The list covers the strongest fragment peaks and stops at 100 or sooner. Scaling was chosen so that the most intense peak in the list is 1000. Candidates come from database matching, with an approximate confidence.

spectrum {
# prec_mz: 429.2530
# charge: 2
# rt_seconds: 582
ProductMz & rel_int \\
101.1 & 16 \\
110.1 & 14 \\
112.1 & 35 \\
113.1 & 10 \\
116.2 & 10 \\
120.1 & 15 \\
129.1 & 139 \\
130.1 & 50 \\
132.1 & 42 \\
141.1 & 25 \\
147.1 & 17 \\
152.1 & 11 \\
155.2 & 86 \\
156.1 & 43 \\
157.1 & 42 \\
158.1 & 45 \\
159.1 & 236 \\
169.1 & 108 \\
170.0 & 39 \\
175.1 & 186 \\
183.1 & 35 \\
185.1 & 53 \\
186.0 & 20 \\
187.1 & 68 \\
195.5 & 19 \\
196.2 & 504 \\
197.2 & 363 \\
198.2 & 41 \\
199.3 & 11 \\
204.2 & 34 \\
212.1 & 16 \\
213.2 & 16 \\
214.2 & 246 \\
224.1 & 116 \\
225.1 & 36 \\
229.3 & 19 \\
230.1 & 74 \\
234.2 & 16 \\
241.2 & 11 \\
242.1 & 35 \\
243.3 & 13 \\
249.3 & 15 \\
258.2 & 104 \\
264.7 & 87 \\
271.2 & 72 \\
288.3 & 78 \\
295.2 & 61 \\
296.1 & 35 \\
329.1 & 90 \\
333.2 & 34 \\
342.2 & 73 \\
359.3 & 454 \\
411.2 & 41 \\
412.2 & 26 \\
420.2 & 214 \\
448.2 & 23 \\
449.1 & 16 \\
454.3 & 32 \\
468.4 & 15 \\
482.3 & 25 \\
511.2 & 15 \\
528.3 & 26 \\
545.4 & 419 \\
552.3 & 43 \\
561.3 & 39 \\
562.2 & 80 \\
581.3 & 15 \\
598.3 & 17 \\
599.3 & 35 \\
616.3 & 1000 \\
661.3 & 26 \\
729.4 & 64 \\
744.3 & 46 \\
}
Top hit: QIAWALR - very strong
Calculated monoisotopic mass: 856.4919 Da
Explained intensity: 55%
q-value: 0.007
Interpreted peaks: 175.1 is y(1), 288.3 is y(2), 359.3 is y(3), 545.4 is y(4), 616.3 is y(5), 729.4 is y(6), 242.1 is b(2), 158.1 is y(1)-NH3, 271.2 is y(2)-NH3, 342.2 is y(3)-NH3, 528.3 is y(4)-NH3, 599.3 is y(5)-NH3, 224.1 is b(2)-H2O, 295.2 is b(3)-H2O, 482.3 is b(4)-NH3, 552.3 is b(5)-H2O, 214.2 is a(2), 420.2 is parent-H2O 2+, 159.1 is imm(W)

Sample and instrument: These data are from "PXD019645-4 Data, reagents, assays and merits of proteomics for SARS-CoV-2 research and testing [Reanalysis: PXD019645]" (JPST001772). Proteolysis: trypsin. Acquisition was done on Orbitrap Fusion Lumos. Fragment m/z values are accurate only to about 0.5.